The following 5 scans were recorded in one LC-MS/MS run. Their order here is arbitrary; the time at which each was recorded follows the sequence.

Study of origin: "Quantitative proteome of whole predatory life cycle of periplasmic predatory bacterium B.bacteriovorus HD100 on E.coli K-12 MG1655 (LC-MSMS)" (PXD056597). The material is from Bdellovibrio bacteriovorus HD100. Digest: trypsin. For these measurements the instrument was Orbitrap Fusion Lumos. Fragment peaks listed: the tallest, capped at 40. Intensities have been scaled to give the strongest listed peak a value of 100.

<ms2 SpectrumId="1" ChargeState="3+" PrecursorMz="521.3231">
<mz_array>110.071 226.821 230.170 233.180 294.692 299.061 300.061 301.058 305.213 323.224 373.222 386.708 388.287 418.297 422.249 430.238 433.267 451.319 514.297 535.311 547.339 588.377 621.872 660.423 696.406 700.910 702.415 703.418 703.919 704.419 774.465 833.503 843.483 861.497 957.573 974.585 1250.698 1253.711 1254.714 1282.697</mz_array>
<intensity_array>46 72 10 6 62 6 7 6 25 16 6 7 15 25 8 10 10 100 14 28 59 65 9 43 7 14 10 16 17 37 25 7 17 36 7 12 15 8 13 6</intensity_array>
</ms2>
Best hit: (+304.21)-LELNSLHK(+304.21)
Confidence in the match: very high, 99%
Not ruled out: none in contention
Assignments:
- 110.071: imm. H
- 294.692: y2++
- 305.213: tag ion
- 418.297: b1+
- 451.319: y1+
- 547.339: b2+
- 588.377: y2+
- 660.423: b3+
- 774.465: b4+
- 833.503: a5+
- 843.483: b5-H2O+
- 861.497: b5+
- 974.585: b6+
Elution time: 61.5 minutes

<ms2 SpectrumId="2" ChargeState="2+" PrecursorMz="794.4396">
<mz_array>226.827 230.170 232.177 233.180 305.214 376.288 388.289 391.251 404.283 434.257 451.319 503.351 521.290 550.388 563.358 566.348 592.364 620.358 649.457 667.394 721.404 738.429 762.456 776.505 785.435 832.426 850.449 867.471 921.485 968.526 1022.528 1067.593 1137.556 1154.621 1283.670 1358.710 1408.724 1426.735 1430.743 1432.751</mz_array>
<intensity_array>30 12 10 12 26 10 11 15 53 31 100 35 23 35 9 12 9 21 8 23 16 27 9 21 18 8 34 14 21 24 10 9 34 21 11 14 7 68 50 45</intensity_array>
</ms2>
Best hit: (+304.21)-ESVTEATDK(+304.21)
Confidence in the match: very high, 99%
Not ruled out: none in contention
Assignments:
- 305.214: tag ion
- 434.257: b1+
- 451.319: y1+
- 521.290: b2+
- 566.348: y2+
- 592.364: a3+
- 620.358: b3+
- 667.394: y3+
- 721.404: b4+
- 738.429: y4+
- 785.435: precursor-H2O++
- 832.426: b5-H2O+
- 850.449: b5+
- 867.471: y5+
- 921.485: b6+
- 968.526: y6+
- 1022.528: b7+
- 1067.593: y7+
- 1137.556: b8+
- 1154.621: y8+
Elution time: 43.0 minutes

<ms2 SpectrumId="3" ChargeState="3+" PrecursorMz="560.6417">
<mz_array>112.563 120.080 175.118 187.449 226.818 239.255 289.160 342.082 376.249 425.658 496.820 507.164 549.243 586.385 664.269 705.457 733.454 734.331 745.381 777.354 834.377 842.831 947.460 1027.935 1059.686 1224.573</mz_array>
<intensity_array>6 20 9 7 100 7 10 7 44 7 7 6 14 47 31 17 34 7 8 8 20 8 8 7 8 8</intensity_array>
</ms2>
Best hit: (+304.21)-APLFIGIDMEGGR
Confidence in the match: very high, 99%
Not ruled out: none in contention
Assignments:
- 120.080: imm. F
- 175.118: y1+
- 289.160: y3+
- 376.249: b1+
- 549.243: y5+
- 586.385: b3+
- 664.269: y6+
- 705.457: a4+
- 733.454: b4+
- 777.354: y7+
- 834.377: y8+
- 947.460: y9+
Elution time: 85.3 minutes

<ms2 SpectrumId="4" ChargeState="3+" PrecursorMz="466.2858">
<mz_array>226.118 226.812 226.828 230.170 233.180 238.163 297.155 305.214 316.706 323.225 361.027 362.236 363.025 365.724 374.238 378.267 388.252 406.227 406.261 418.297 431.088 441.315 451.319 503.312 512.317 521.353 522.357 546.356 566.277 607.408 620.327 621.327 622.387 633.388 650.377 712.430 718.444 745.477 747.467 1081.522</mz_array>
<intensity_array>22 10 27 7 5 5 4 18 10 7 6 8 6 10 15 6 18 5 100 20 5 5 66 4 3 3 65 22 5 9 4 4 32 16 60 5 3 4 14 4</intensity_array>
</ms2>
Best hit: (+304.21)-TPFPQAK(+304.21)
Confidence in the match: high, 95%
Not ruled out: none in contention
Assignments:
- 226.118: int PQ
- 297.155: int PQA
- 305.214: tag ion
- 365.724: y4-NH3++
- 374.238: y4++
- 378.267: a1+
- 406.261: b1+
- 451.319: y1+
- 503.312: b2+
- 522.357: y2+
- 622.387: a3+
- 633.388: y3-NH3+
- 650.377: b3+
- 747.467: y4+
Elution time: 55.4 minutes

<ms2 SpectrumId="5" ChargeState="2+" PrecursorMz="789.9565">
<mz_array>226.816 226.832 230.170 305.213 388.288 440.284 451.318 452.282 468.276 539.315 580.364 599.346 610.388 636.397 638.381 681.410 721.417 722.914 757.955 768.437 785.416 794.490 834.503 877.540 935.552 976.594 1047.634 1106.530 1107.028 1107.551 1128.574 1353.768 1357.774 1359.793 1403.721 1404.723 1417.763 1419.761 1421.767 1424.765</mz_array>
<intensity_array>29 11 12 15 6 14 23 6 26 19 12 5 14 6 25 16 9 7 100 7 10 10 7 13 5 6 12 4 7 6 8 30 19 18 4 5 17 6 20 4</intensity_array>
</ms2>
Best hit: (+304.21)-YAVM(+15.99)LTEK(+304.21)
Confidence in the match: very high, 99%
Not ruled out: none in contention
Assignments:
- 305.213: tag ion
- 440.284: a1+
- 451.318: y1+
- 468.276: b1+
- 539.315: b2+
- 580.364: y2+
- 610.388: a3+
- 638.381: b3+
- 681.410: y3+
- 721.417: b4-CH4SO+
- 757.955: precursor-CH4SO++
- 785.416: b4+
- 794.490: y4+
- 834.503: b5-CH4SO+
- 935.552: b6-CH4SO+
- 976.594: y6-CH4SO+
- 1047.634: y7-CH4SO+
- 1128.574: b7+
Elution time: 61.7 minutes